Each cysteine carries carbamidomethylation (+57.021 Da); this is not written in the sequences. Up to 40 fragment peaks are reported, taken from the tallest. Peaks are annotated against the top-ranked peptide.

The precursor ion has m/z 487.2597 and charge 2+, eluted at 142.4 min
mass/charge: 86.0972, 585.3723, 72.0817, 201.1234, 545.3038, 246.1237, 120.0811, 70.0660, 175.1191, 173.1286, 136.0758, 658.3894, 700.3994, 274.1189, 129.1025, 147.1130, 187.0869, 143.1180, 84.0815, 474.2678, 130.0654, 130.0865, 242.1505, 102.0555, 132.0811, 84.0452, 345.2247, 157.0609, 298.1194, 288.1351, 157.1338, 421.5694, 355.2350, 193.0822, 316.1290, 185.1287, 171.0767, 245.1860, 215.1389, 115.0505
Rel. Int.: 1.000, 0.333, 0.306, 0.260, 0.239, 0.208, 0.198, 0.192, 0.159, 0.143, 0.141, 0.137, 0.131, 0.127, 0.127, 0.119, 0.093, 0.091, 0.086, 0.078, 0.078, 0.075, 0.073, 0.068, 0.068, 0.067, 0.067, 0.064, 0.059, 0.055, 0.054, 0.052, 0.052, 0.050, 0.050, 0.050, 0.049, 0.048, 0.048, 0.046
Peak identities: 175.1191 is y1 | 345.2247 is y3 | 474.2678 is y4 | 545.3038 is y5 | 658.3894 is y6 | 316.1290 is b2 | 298.1194 is b2-H2O | 102.0555 is a1 | 288.1351 is a2 | 84.0452 is imm(E-H2O) | 86.0972 is imm(L/I)
Potential peptides: {"EWIAELGR": "secure"}
Mods: none | Intensity explained: 37% | Bond coverage: 5 of 7

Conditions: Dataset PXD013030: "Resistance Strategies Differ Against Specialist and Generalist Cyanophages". Sample details: organism: Synechococcus; treatment: cyanophage infection. Digestion protease: trypsin. Data were collected with HCD fragmentation on Q Exactive.